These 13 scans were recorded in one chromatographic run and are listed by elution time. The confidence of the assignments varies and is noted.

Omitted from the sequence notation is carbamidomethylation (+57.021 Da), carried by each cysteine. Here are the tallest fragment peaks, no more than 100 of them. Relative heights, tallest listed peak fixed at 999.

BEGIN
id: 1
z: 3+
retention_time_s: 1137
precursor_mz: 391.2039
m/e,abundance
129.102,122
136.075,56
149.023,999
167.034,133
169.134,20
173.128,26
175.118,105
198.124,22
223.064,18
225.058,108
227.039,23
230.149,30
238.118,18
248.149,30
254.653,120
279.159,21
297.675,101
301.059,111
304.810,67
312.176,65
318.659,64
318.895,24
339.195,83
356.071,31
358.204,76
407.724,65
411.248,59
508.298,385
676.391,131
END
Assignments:
508.298 y4
676.391 y6
254.653 y4^2+
175.118 y1
312.176 y2
411.248 y3
248.149 b5-H3PO4^2+
173.128 a2
Interpretation: VTKS(ph)PAPVHR (0.90); alternatively VT(ph)KSPAPVHR (0.10)

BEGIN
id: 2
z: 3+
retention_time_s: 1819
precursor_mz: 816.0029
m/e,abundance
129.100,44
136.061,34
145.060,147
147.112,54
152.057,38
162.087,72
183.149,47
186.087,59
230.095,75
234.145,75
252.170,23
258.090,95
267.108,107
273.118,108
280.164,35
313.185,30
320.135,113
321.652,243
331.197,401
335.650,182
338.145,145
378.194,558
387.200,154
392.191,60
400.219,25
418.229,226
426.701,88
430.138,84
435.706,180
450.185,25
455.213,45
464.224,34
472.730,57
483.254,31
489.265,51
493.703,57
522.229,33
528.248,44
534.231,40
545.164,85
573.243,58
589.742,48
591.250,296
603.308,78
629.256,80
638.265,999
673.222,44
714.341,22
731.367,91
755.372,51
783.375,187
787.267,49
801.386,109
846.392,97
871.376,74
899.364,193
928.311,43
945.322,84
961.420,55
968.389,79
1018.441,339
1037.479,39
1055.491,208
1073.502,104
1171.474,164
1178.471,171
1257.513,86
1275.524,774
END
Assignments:
638.265 y12^2+
1275.524 y12
331.197 y3
1018.441 y10
591.250 b6-H3PO4
418.229 y4
899.364 b8
1178.471 y11
1171.474 b11
145.060 internal SG
338.145 b3
320.135 b3-H2O
801.386 b8-H3PO4
273.118 internal SGQ
267.108 b2
1073.502 b11-H3PO4
846.392 y8
258.090 internal PC
731.367 y7
1257.513 y12-H2O
545.164 internal PCGDD
430.138 internal PCGD
629.256 y12-H2O^2+
968.389 b9-H2O
603.308 y6
230.095 internal PC-CO
234.145 y2
186.087 internal GQ
493.703 b9^2+
961.420 y9
147.112 y1
489.265 y5
589.742 y11^2+
673.222 internal PCGDDQ
129.100 y1-H2O
522.229 b5
483.254 internal PISGQ
313.185 y3-H2O
400.219 y4-H2O
450.185 b8^2+
714.341 y7-NH3
Interpretation: HEAPSS(ph)PISGQPCGDDQNASPSK (0.95)

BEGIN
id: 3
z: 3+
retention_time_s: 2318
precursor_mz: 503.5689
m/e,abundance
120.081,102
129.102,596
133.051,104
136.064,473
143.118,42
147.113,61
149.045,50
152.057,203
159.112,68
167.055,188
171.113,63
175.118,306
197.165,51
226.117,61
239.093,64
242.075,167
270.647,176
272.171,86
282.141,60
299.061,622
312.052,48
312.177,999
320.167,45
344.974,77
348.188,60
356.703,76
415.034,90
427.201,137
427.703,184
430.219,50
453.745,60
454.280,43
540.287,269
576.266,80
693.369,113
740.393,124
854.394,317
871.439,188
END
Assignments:
312.177 y2
854.394 y8-H3PO4
175.118 y1
540.287 y4
871.439 b9-H3PO4
427.703 y8-H3PO4^2+
270.647 y4^2+
427.201 y3
740.393 b8-H3PO4
Interpretation: KLESVGS(ph)GMLDHR (0.98)

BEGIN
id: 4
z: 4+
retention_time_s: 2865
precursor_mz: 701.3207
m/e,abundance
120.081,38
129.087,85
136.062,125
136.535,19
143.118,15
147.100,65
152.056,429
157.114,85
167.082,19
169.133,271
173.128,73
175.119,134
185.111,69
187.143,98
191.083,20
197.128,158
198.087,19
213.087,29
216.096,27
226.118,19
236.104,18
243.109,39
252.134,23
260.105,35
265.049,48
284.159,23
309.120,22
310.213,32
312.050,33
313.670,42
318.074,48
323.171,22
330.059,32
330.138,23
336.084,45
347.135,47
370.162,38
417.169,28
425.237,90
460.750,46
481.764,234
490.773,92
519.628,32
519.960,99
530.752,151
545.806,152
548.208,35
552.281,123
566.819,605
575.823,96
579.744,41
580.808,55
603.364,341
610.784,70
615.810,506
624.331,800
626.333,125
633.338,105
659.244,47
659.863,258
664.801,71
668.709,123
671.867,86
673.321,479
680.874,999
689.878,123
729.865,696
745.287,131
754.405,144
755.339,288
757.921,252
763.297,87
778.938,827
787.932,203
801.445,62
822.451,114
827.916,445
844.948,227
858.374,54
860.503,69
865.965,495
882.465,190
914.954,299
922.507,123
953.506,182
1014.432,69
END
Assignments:
729.865 y12-H3PO4^2+
615.810 y10-H3PO4^2+
673.321 y11-H3PO4^2+
827.916 y14-H3PO4^2+
914.954 y16-H3PO4^2+
530.752 y8-H3PO4^2+
175.119 y1
745.287 b8-H2O
626.333 y5-H3PO4
425.237 internal PVLD
763.297 b8
664.801 y10^2+
858.374 b9-H2O
347.135 b4
659.244 b7-NH3
313.670 y5-H3PO4^2+
579.744 y8^2+
548.208 b6
260.105 b3
310.213 internal PVL
417.169 internal SSNQ
330.138 internal SNQ
284.159 internal SPV
Interpretation: AGMSSNQSISSPVLDAVPRT(ph)PS(ph)RER (0.99)

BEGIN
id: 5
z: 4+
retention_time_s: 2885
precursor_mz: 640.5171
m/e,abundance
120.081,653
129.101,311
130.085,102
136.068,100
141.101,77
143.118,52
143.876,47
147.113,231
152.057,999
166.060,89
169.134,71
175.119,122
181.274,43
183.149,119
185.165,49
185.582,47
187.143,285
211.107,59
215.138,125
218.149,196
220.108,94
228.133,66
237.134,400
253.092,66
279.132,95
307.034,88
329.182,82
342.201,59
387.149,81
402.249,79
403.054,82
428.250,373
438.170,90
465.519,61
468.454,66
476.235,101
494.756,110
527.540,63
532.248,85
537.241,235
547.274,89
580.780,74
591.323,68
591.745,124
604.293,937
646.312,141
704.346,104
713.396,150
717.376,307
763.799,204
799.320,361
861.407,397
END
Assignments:
604.293 y6
120.081 imm F
237.134 b2
799.320 b14-H3PO4^2+
129.101 y1-H2O
717.376 y7
537.241 b5
147.113 y1
763.799 b13-H3PO4^2+
218.149 y2
130.085 y1-NH3
476.235 y4
438.170 internal HNDA
547.274 y5
329.182 y3-H2O
387.149 internal GAEE
253.092 internal DH
Interpretation: VHNDAQS(ph)FDYDHDAFLGAEEAK (0.85)

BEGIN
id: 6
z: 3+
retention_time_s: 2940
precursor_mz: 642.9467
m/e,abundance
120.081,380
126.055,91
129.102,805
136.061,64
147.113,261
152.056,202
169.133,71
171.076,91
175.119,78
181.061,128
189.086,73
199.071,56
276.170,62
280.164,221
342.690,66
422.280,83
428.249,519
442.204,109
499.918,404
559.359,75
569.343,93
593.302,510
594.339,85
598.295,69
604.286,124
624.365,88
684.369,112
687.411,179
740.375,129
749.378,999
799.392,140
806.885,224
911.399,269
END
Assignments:
749.378 y13-H3PO4^2+
129.102 y1-H2O
120.081 imm F
147.113 y1
806.885 y14-H3PO4^2+
799.392 y6
684.369 y5
569.343 y4
422.280 y3
189.086 a2
342.690 y5^2+
199.071 b2-H2O
Interpretation: ESDPFRGS(ph)ATDDFFKK (0.70); alternatively ESDPFRGSAT(ph)DDFFKK (0.20)

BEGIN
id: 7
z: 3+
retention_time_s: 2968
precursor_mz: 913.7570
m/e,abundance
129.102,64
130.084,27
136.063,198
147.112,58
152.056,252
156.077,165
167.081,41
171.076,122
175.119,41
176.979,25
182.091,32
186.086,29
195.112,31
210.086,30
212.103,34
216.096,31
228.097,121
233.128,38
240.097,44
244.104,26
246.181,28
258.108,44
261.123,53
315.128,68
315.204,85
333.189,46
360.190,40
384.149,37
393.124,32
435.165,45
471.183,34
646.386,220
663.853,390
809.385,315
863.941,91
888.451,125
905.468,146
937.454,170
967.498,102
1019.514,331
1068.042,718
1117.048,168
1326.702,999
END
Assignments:
1326.702 y13
1068.042 y21-H3PO4^2+
663.853 y13^2+
1019.514 y10
646.386 y6
937.454 y18^2+
1117.048 y21^2+
905.468 y9
888.451 y9-NH3
228.097 b3-H2O
315.128 b4-H2O
261.123 internal PY
333.189 y3
175.119 y1
360.190 internal PYV
233.128 internal PY-CO
195.112 internal PP
Interpretation: GSTSSSPYVAAS(ph)HTPPINGSDSILGTR (0.70); alternatively GSTSSSPYVAASHT(ph)PPINGSDSILGTR (0.15)

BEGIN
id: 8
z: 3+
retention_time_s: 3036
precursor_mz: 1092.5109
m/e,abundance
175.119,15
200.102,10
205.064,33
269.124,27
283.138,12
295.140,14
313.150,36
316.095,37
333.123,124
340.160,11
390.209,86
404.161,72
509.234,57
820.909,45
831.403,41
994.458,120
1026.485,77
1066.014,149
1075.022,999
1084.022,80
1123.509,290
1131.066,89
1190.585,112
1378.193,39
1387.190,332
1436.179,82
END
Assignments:
1075.022 y20-H3PO4^2+
333.123 b3
994.458 y9
1190.585 y11
390.209 y3
404.161 b4
509.234 internal PPAQD
820.909 y15-H3PO4^2+
316.095 b3-NH3
313.150 internal PSQ
205.064 b2
269.124 b3-CH4SO
175.119 y1
295.140 internal PSQ-H2O
340.160 b4-CH4SO
200.102 internal QA
Interpretation: M(ox)GQAPSQSLLPPAQDQPRS(ph)PVPSAFSDQSR (0.90)

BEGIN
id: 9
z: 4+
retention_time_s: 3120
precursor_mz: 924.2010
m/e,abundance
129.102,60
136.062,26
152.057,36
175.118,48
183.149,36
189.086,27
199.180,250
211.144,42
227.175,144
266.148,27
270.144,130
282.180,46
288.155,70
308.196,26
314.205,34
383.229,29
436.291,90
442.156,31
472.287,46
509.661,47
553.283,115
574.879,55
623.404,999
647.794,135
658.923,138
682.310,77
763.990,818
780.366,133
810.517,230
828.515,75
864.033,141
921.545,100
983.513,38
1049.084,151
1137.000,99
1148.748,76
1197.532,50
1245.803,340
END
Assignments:
623.404 y11^2+
763.990 y14^2+
1245.803 y11
199.180 a2
810.517 y7
1049.084 y20-H3PO4^2+
227.175 b2
864.033 y16^2+
658.923 y12^2+
270.144 internal SSI-H2O
921.545 y17^2+
436.291 internal PPIK
1148.748 y10
828.515 y15^2+
288.155 internal SSI
574.879 y10^2+
175.118 y1
509.661 y14^3+
282.180 internal PLA
472.287 y4
211.144 internal PL
183.149 internal PL-CO
314.205 b3
383.229 b4-H3PO4
266.148 internal APP
308.196 internal PPI
Interpretation: ILSS(ph)MGNDDKSSIAGS(ph)EDAEPLAPPIKPIKPVTR (0.25); alternatively ILSSMGNDDKSS(ph)IAGS(ph)EDAEPLAPPIKPIKPVTR (0.25); alternatively ILSSMGNDDKS(ph)SIAGS(ph)EDAEPLAPPIKPIKPVTR (0.25)

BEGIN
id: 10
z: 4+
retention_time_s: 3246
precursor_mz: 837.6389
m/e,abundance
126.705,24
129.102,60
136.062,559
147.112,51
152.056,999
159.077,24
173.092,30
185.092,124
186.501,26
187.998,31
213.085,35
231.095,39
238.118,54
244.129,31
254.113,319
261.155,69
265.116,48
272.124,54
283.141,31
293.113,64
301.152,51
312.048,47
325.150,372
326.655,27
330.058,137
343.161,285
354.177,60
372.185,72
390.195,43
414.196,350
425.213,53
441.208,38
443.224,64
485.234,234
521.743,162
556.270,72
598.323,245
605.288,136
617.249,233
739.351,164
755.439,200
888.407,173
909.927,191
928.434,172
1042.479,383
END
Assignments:
617.249 b5
755.439 y7
909.927 y16^2+
928.434 b8
261.155 y2
129.102 y1-H2O
147.112 y1
244.129 y2-NH3
Interpretation: SREEDPTLTEEEISAM(ox)Y(ph)SSVNKPGQLVNK (0.25); alternatively SREEDPTLTEEEISAM(ox)YS(ph)SVNKPGQLVNK (0.15); alternatively SREEDPTLTEEEISAM(ox)YSS(ph)VNKPGQLVNK (0.10); alternatively SREEDPTLTEEEIS(ph)AM(ox)YSSVNKPGQLVNK (0.05)

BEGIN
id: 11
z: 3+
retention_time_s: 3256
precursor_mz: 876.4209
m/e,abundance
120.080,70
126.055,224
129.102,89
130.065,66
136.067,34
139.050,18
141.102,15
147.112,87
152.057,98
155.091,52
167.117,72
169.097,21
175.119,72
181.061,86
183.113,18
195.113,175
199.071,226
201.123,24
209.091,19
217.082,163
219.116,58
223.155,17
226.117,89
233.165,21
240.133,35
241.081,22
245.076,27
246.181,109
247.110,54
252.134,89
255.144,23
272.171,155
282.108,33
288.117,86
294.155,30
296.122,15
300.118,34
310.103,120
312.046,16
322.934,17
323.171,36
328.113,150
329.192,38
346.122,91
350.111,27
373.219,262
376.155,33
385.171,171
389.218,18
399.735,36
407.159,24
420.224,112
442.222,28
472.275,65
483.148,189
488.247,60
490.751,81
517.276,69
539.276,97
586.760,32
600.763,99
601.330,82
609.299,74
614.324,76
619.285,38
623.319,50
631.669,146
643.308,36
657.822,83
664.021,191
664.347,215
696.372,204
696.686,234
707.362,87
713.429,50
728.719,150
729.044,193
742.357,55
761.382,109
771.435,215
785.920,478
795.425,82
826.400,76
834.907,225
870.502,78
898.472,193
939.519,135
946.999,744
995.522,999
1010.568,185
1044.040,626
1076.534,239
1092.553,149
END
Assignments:
995.522 y19-H3PO4^2+
946.999 y18-H3PO4^2+
785.920 y15-H3PO4^2+
373.219 y3
199.071 b2-H2O
834.907 y15^2+
771.435 y7
898.472 y17-H3PO4^2+
1010.568 y10-H3PO4
195.113 internal PP
217.082 b2
272.171 y2
328.113 b3-H2O
939.519 y9-H3PO4
420.224 internal PPPQ
761.382 y21^3+
346.122 b3
226.117 internal PQ
601.330 y5
870.502 y8
826.400 y15-NH3^2+
167.117 internal PP-CO
175.119 y1
517.276 internal PPPPQ
488.247 y4
323.171 internal PPQ
255.144 y2-NH3
389.218 internal PPPP
Interpretation: (ac)-SSEPPPPPQPPTHQAS(ph)VGLLDTPR (0.99)

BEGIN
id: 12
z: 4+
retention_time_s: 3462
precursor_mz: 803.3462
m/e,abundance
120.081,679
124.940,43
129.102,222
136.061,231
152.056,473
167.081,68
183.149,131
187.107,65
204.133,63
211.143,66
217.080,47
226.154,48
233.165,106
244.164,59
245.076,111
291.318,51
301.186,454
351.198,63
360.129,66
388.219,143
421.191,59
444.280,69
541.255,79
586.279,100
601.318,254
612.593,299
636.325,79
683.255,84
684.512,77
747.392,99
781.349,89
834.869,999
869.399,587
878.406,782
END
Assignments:
878.406 y16^2+
120.081 imm F
869.399 y16-H2O^2+
301.186 y3
129.102 y1-H2O
388.219 y4
183.149 internal PI-CO
245.076 internal ED
586.279 y10^2+
636.325 y6
211.143 internal PI
187.107 y2-NH3
204.133 y2
351.198 b4-H3PO4
217.080 internal ED-CO
Interpretation: AS(ph)PITNDGEDEFVPSDGLDKDEYTFSPGK (0.75); alternatively ASPITNDGEDEFVPS(ph)DGLDKDEYTFSPGK (0.05); alternatively ASPIT(ph)NDGEDEFVPSDGLDKDEYTFSPGK (0.05)

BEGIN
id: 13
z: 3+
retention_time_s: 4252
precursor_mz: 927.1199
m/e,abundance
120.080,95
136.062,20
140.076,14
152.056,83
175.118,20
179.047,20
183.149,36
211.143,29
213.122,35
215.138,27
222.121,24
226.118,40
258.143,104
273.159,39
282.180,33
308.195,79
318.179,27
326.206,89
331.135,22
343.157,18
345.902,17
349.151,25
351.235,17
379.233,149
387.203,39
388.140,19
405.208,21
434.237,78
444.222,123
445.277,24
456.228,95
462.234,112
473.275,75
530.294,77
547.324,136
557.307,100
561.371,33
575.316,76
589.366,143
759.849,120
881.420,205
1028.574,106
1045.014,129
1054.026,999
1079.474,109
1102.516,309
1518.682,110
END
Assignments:
1054.026 y20-H3PO4^2+
881.420 y8
379.233 internal PPLA
589.366 internal PPLAPL
547.324 a6
444.222 b5-H2O
759.849 y14-H3PO4^2+
462.234 b5
1518.682 y14-H3PO4
1079.474 y10-H3PO4
258.143 b3
557.307 b6-H2O
120.080 imm F
456.228 y4
308.195 internal LPP
434.237 a5
575.316 b6
226.118 internal PQ
387.203 b4-H2O
183.149 internal LP-CO
282.180 internal PLA
211.143 internal LP
318.179 internal GLF
405.208 b4
175.118 y1
343.157 y6^2+
Interpretation: SGLFGLPPLAPLPQVDES(ph)PVNDSHGR (0.90)

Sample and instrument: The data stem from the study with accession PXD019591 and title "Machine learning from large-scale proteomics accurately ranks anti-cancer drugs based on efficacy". Species sampled: Homo sapiens. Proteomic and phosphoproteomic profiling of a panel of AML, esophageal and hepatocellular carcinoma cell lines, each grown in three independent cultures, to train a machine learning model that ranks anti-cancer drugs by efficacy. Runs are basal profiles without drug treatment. Experimental condition: material: cancer cell line. Digestion of the proteins employed trypsin. Acquisition was done on Q Exactive Plus.